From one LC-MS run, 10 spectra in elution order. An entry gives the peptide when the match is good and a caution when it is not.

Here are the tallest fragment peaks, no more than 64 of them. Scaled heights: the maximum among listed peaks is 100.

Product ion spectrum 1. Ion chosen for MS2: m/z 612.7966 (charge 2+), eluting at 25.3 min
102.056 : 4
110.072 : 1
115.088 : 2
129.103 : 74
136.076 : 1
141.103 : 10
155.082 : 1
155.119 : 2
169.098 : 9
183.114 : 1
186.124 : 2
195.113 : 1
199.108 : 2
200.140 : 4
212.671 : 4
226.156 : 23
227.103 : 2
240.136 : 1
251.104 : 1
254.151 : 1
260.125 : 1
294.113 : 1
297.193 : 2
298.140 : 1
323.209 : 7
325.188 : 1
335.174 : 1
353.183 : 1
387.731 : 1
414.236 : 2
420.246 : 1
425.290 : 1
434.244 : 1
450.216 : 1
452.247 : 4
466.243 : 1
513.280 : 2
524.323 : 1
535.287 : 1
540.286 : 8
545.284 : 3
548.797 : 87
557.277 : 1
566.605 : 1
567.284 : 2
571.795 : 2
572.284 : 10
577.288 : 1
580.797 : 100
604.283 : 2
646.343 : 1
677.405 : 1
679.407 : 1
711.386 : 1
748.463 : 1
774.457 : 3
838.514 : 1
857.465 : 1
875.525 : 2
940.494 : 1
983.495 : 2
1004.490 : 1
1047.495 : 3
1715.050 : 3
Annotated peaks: nothing assigned
Match: no peptide assigned

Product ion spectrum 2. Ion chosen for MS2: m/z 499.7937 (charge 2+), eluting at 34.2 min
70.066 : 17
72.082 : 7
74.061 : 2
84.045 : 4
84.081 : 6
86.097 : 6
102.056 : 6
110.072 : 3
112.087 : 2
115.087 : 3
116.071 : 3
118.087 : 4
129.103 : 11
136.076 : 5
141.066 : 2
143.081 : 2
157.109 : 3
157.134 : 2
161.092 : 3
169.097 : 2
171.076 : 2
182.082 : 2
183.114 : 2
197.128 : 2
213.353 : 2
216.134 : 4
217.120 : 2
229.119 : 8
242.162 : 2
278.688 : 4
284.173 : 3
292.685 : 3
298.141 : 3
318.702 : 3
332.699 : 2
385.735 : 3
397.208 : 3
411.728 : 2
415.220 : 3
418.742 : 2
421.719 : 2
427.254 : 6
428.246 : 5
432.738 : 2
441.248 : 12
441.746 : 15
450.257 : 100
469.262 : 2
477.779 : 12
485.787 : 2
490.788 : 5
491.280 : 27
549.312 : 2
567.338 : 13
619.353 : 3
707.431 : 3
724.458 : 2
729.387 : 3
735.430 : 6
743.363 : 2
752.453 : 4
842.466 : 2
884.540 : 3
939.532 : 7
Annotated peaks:
118.087: y1+
415.220: y4+
729.387: y7+
842.466: y8+
242.162: b4++
292.685: b5++
752.453: b7+
441.248: b8++
229.119: y2-H2O+
397.208: y4-H2O+
567.338: b5-NH3+
284.173: b5-NH3++
332.699: b6-NH3++
735.430: b7-NH3+
432.738: b8-NH3++
724.458: a7+
490.788: precursor-H2O++
491.280: precursor-NH3++
298.141: internal-PAE
70.066: Imm-P
72.082: Imm-V
74.061: Imm-T
84.045: Imm-E-H2O
86.097: Imm-L/I
102.056: Imm-E
112.087: Imm-R-NH3
Match: RLGRTPAEV
Confidence in the match: near certain
Matched intensity: 39%
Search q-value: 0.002

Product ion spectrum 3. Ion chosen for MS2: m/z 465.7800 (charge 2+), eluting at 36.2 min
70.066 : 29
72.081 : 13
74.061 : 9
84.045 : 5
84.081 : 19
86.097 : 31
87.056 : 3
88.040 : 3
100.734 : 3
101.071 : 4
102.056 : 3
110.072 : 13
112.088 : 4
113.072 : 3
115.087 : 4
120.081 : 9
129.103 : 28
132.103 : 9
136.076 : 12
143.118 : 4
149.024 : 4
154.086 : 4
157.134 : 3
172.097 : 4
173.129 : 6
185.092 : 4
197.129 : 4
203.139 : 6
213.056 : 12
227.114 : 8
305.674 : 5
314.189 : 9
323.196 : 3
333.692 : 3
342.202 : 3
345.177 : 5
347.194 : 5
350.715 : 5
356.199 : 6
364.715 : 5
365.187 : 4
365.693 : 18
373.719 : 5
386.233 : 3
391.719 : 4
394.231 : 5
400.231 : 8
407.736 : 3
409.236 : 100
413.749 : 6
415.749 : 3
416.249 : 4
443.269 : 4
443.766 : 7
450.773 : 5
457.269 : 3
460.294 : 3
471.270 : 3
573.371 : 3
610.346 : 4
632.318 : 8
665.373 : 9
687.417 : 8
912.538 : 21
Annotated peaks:
132.103: y1+
203.139: y2+
460.294: y4+
573.371: y5+
687.417: y6+
471.270: b4+
314.189: b5++
364.715: b6++
400.231: b7++
413.749: y7-NH3++
227.114: b2-NH3+
610.346: b5-NH3+
305.674: b5-NH3++
356.199: b6-NH3++
391.719: b7-NH3++
457.269: precursor-NH3++
74.061: Imm-T
86.097: Imm-L/I
87.056: Imm-N
112.088: Imm-R-NH3
Match: SRNLRTAL
Confidence in the match: very likely
Matched intensity: 25%
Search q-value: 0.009

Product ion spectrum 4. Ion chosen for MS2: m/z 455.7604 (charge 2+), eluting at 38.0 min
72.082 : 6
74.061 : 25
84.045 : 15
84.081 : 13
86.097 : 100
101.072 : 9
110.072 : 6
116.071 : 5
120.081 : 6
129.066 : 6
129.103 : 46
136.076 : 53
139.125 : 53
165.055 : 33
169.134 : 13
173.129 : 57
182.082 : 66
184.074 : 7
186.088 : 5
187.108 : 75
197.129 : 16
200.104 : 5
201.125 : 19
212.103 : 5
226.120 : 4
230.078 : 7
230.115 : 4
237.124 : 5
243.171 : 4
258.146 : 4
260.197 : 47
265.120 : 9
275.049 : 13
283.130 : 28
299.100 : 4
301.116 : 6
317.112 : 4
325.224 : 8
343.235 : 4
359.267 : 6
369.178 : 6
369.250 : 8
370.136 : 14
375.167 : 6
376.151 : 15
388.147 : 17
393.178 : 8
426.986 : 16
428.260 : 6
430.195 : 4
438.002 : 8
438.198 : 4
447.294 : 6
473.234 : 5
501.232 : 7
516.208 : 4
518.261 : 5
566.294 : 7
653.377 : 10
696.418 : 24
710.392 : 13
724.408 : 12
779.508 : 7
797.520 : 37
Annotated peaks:
187.108: y2+
258.146: y3+
710.392: y7+
201.125: b2+
428.260: b4+
653.377: b6+
724.408: b7+
369.178: y4-NH3+
173.129: a2+
696.418: a7+
84.045: Imm-Q-NH3
86.097: Imm-L/I
101.072: Imm-Q
Match: SLARPQAPA
Confidence in the match: toss-up

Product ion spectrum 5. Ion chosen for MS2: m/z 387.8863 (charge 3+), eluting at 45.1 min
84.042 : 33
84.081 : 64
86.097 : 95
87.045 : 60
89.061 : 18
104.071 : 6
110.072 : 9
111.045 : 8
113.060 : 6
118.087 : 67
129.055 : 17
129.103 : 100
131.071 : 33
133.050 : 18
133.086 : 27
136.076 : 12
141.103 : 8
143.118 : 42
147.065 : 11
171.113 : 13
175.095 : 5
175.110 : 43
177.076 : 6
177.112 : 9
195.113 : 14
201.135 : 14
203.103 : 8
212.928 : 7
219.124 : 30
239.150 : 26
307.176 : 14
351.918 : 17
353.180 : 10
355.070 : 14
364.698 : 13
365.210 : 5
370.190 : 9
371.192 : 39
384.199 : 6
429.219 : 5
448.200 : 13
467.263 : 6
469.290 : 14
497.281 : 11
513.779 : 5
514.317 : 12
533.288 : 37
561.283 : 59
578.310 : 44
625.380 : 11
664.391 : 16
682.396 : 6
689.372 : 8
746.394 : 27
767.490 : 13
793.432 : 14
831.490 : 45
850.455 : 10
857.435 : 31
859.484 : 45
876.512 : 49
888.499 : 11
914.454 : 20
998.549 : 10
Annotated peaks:
118.087: y1+
175.110: y2+
448.200: b4+
561.283: b5+
689.372: b6+
746.394: b7+
859.484: b8+
384.199: b4-CH4SO+
497.281: b5-CH4SO+
625.380: b6-CH4SO+
364.698: b7-H2O++
513.779: b10-H2O++
533.288: a5+
831.490: a8+
84.081: Imm-K-NH3
86.097: Imm-L/I
Match: RM[Oxidation]SGIKGLQGV
Confidence in the match: near certain
Matched intensity: 38%
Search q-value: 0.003

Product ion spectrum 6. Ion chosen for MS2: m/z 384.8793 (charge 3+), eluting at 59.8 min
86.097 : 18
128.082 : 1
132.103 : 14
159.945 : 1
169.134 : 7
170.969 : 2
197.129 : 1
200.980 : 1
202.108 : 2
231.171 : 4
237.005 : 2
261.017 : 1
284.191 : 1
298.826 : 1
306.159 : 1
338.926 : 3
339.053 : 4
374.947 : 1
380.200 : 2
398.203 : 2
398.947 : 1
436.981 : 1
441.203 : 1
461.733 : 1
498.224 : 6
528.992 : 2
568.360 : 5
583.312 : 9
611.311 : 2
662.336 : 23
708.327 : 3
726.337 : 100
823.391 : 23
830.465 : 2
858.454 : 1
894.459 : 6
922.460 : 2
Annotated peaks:
132.103: y1+
231.171: y2+
441.203: b3+
498.224: b4+
611.311: b5+
306.159: b5++
726.337: b6+
823.391: b7+
922.460: b8+
461.733: b8++
662.336: b6-CH4SO+
708.327: b6-H2O+
583.312: a5+
894.459: a8+
169.134: internal-PV-CO
197.129: internal-PV
86.097: Imm-L/I
Match: RM[Oxidation]HGIDPVVL
Confidence in the match: near certain
Matched intensity: 85%
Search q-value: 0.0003

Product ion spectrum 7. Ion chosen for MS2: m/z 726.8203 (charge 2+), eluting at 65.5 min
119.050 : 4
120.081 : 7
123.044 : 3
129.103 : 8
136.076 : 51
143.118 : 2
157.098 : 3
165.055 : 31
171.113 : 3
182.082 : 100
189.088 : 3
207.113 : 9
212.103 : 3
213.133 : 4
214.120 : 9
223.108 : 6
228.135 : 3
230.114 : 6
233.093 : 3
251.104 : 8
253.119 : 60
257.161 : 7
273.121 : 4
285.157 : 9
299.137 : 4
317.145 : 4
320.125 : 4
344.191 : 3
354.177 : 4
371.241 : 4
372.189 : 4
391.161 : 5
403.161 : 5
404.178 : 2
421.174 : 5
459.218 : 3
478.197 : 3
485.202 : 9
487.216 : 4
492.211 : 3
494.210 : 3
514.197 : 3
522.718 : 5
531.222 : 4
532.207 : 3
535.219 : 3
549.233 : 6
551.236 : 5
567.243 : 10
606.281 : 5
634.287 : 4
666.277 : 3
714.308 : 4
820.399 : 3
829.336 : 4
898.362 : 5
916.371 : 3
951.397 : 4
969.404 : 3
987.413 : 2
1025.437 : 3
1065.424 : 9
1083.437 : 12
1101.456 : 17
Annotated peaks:
182.082: y1+
253.119: y2+
251.104: b2+
567.243: b5+
714.308: b6+
829.336: b7+
916.371: b8+
987.413: b9+
1101.456: b11+
233.093: b2-H2O+
320.125: b3-H2O+
421.174: b4-H2O+
549.233: b5-H2O+
898.362: b8-H2O+
969.404: b9-H2O+
1083.437: b11-H2O+
223.108: a2+
129.103: internal-GV-CO
143.118: internal-VA-CO
157.098: internal-GV
171.113: internal-VA
189.088: internal-ST
212.103: internal-TQ-H2O
214.120: internal-GGV
228.135: internal-GVA
230.114: internal-TQ
273.121: internal-SAGG
285.157: internal-AGGV
299.137: internal-STQ-H2O
317.145: internal-STQ
391.161: internal-QFD
404.178: internal-SSTQ
478.197: internal-QFDS
492.211: internal-TQFD
120.081: Imm-F
136.076: Imm-Y
Match: YSSTQFDSAGGVAY
Confidence in the match: near certain
Matched intensity: 72%
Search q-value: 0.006

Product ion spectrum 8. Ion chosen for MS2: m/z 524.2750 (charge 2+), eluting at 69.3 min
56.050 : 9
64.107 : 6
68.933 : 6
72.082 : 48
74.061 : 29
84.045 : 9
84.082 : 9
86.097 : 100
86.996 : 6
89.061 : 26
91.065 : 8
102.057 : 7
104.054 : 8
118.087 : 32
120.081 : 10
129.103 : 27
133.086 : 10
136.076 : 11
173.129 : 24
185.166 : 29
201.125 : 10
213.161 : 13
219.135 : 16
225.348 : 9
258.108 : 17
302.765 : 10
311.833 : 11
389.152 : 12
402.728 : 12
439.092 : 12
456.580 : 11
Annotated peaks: nothing assigned
Match: not identified

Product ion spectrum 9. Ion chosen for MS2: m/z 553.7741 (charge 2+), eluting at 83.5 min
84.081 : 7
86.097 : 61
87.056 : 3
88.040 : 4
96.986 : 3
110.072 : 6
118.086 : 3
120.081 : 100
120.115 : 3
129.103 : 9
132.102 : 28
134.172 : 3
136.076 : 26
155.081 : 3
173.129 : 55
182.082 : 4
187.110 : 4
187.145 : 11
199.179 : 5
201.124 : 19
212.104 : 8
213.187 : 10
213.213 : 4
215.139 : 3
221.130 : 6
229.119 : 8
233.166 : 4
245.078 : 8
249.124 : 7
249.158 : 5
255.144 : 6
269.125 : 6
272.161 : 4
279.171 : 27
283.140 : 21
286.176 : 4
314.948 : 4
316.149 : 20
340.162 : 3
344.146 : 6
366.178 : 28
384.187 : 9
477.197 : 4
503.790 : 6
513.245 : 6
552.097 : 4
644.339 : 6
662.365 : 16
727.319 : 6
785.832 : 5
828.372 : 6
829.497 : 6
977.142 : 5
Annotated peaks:
132.102: y1+
279.171: y2+
201.124: b2+
316.149: b3+
727.319: b8+
828.372: b9+
644.339: y7-H2O+
173.129: a2+
155.081: internal-PG
212.104: internal-PGG
221.130: internal-TF-CO
229.119: internal-LD
245.078: internal-DE
249.124: internal-TF
283.140: internal-PGGA
384.187: internal-PGGAT
86.097: Imm-L/I
88.040: Imm-D
120.081: Imm-F
Match: SLDEPGGATFL
Confidence in the match: very likely
Matched intensity: 64%
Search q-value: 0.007

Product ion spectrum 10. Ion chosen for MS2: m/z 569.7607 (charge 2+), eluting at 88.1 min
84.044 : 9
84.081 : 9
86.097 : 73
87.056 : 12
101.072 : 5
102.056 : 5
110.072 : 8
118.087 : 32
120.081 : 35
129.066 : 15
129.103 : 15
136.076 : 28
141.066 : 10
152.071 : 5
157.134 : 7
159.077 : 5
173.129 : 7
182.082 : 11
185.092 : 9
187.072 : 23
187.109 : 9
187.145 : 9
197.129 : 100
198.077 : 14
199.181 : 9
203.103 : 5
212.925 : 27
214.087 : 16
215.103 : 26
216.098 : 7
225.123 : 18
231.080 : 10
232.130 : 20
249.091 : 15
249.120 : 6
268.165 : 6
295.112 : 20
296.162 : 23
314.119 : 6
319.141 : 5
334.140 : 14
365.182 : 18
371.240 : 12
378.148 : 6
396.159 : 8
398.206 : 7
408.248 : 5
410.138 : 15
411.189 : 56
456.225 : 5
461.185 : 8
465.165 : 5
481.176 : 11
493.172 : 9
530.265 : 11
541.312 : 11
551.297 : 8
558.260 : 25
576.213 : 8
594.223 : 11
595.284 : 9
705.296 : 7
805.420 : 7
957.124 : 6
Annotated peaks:
118.087: y1+
232.130: y2+
225.123: b2+
296.162: b3+
411.189: b4+
558.260: b5+
705.296: b6+
215.103: y2-NH3+
84.044: a1+
197.129: a2+
268.165: a3+
530.265: a5+
159.077: internal-AD-CO
185.092: internal-TT-H2O
187.072: internal-AD
203.103: internal-TT
216.098: internal-TN
231.080: internal-M[Oxidation]T-H2O
249.091: internal-M[Oxidation]T
295.112: internal-FM[Oxidation]
334.140: internal-ADF
378.148: internal-FM[Oxidation]T-H2O
396.159: internal-FM[Oxidation]T
410.138: internal-DFM[Oxidation]
481.176: internal-ADFM[Oxidation]
86.097: Imm-L/I
87.056: Imm-N
101.072: Imm-Q
120.081: Imm-F
Match: [Gln->pyro-Glu]-QIADFM[Oxidation]TTNV
Confidence in the match: near certain
Matched intensity: 64%
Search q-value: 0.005

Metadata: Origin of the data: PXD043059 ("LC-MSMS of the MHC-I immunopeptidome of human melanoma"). Sample organism: Homo sapiens. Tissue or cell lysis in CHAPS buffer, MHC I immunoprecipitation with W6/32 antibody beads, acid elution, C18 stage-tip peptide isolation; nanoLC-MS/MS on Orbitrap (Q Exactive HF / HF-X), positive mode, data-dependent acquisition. No protease step here; the peptides were measured undigested.